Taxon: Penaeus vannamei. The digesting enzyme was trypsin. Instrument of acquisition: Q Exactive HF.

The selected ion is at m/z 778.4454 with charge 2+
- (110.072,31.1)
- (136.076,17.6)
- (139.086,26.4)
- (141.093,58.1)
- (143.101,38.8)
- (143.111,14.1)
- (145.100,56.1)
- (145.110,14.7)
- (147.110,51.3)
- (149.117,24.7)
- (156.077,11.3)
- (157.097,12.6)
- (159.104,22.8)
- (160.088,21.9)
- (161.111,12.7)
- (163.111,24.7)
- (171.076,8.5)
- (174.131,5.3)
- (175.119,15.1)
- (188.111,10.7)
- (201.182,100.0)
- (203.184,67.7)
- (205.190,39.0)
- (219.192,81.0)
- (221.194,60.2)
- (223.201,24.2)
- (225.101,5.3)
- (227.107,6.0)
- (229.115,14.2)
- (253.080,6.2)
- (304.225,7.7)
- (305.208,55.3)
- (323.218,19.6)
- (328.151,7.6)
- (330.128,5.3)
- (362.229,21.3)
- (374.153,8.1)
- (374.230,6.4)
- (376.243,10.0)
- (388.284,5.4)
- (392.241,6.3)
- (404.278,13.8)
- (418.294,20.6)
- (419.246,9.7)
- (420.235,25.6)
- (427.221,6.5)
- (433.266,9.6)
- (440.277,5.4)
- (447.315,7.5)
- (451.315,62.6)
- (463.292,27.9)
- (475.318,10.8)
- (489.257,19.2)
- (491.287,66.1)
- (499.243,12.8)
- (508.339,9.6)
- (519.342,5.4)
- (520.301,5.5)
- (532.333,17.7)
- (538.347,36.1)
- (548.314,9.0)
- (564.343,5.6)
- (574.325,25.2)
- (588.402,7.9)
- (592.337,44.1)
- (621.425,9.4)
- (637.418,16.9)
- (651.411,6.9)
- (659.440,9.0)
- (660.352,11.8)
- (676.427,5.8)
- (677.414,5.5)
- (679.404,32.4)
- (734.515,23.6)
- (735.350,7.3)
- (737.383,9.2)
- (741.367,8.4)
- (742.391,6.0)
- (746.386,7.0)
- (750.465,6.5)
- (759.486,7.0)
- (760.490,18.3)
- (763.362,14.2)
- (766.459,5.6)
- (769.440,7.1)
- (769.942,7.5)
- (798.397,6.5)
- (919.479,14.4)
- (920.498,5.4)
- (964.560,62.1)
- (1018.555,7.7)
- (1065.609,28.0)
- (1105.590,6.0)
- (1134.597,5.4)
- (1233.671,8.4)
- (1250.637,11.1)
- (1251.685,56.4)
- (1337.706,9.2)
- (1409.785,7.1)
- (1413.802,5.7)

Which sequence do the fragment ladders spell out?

The 2+ precursor ion, m/z 778.4454, has neutral mass 1554.876 Da.

The y series is read from the C-terminus and starts from water plus a proton (19.018):
y1 451.315: +432.297 = K(+304.21)
y2 538.347: +87.032 = S
y3 637.418: +99.071 = V
y4 766.459: +129.041 = E
y6 964.560: +198.101 = a gap (could be P + T, in either order)
y7 1065.609: +101.049 = T
Final y -> MH+: 490.27 = W with the terminal +304.21

b ladder, read from the N-terminal end, beginning with a proton (1.007):
b1 491.287: +490.280 = W with the terminal +304.21
b2 592.337: +101.050 = T
b? 919.479: +327.142 = a gap, not read here
b? 1018.555: +99.076 = V
b? 1105.590: +87.035 = S
How far from the last b ion to MH+ minus water? 432.28 = K(+304.21)

Sequence with mass gaps: [iTRAQ8plex]-WT[198.101]EVSK[iTRAQ8plex].

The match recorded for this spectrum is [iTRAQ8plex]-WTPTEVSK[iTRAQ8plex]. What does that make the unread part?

198.101 Da is PT, whose residues add up to 198.100.
Whole peptide: calculated 1554.887 Da, measured 1554.876.

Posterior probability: 0.99
Identified fragments: 491.287 = b1 | 451.315 = y1 | 964.560 = y6 | 592.337 = b2 | 538.347 = y2 | 1065.609 = y7 | 463.292 = a1 | 574.325 = b2-18 | 637.418 = y3 | 919.479 = b5 | 1018.555 = b6 | 328.151 = PTE internal | 769.942 = precursor-17^2 | 769.440 = precursor-18^2 | 427.221 = PTEV internal | 1105.590 = b7 | 766.459 = y4 | 564.343 = a2